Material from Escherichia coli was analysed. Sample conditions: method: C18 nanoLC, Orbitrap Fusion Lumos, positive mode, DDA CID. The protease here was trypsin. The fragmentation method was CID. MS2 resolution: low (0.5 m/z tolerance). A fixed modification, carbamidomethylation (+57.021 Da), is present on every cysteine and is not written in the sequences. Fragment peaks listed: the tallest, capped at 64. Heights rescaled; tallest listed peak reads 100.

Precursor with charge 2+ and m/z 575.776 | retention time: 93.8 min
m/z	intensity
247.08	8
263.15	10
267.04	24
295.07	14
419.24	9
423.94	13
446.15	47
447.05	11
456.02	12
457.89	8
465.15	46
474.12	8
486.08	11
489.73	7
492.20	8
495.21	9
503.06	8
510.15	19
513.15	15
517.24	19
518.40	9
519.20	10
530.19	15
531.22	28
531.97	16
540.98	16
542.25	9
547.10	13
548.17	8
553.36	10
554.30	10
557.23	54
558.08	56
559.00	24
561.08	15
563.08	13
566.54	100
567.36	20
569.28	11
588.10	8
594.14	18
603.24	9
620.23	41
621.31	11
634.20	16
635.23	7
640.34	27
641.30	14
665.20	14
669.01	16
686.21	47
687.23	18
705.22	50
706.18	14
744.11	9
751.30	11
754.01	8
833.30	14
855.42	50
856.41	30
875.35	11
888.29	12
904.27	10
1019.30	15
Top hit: GM(ox)APIAEFADL
Chance of being right: 99%
Modifications: oxidation on M2
Molecular formula: C51H79N11O17S
Monoisotopic mass: 1149.5376 Da
Protein: Probable phosphatase YcdX (ycdX, Q8X9J6)
Organism: Escherichia coli
Precursor neutral mass: 1149.537 Da
Order taken from the database: G1-A3, P4-I5
Labelled peaks:
- 566.54: p-H2O 2+
- 557.23: b6
- 686.21: b7
- 465.15: y4
- 687.23: b7 13C
- 594.14: y5
- 1019.30: b10
- 833.30: b8
- 665.20: y6
- 486.08: b5
- 875.35: y8
- 904.27: b9
- 247.08: y2